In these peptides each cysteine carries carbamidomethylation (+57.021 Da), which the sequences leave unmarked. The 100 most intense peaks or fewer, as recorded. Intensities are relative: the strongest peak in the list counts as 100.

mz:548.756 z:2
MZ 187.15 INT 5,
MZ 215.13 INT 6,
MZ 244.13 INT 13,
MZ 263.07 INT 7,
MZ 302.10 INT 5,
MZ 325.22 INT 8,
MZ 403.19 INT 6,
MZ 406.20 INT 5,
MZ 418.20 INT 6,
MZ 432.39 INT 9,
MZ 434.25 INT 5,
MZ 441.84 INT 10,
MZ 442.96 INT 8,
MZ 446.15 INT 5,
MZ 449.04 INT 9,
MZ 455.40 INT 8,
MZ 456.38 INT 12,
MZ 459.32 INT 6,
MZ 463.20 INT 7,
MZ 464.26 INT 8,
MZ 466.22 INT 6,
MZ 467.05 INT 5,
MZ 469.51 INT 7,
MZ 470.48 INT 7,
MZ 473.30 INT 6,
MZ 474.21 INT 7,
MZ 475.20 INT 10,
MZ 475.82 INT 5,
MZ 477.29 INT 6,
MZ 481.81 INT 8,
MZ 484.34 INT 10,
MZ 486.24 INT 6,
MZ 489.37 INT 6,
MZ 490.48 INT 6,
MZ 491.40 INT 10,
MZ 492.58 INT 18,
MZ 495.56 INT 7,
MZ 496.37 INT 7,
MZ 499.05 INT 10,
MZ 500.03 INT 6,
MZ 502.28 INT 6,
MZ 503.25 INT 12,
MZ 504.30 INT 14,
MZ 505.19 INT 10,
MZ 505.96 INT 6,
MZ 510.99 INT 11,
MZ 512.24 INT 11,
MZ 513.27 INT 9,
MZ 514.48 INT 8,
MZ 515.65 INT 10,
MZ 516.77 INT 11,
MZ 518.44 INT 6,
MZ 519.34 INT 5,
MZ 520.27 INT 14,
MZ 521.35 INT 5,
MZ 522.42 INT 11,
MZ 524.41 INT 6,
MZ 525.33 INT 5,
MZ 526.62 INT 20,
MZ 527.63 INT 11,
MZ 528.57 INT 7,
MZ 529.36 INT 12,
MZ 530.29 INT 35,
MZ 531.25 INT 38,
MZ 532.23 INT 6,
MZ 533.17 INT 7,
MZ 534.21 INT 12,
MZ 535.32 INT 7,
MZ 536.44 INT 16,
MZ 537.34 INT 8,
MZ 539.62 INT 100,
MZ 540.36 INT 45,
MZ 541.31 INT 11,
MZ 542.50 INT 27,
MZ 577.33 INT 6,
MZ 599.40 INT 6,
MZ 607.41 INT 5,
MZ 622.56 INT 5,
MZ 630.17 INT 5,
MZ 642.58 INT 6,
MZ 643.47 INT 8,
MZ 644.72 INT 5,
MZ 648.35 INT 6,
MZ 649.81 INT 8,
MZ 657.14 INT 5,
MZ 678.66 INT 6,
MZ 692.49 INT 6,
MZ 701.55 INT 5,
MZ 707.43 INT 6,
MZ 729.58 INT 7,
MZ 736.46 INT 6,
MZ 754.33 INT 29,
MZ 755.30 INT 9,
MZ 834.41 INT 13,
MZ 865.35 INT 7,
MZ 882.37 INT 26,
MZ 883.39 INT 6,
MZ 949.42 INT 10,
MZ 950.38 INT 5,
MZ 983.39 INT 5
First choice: LTQPHAWDE
How sure: 99%
Calculated mass: 1095.4985 Da | Intensity explained: 28% | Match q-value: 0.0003 | Observed mass: 1095.497 Da
What each peak is:
y2: 263.07
y3: 449.04
y4: 520.27
y6: 754.33
y7: 882.37
y7(2+): 441.84
y8: 983.39
b2: 215.13
b5: 577.33
b6: 648.35
b7: 834.41
b8: 949.42
y4-18: 502.28
y7-17: 865.35
b3-18: 325.22
a2: 187.15
p-18(2+): 539.62
y4 isotope: 521.35
y6 isotope: 755.30
y7 isotope: 883.39
b8 isotope: 950.38

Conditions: The sample: run type: standard; material: synthetic tryptic peptide pool. Fragment spectra were generated by CID and measured on Orbitrap Fusion ETD. Fragments were measured at unit resolution, so match them within 0.5 m/z. Sample: chemically synthesised peptides.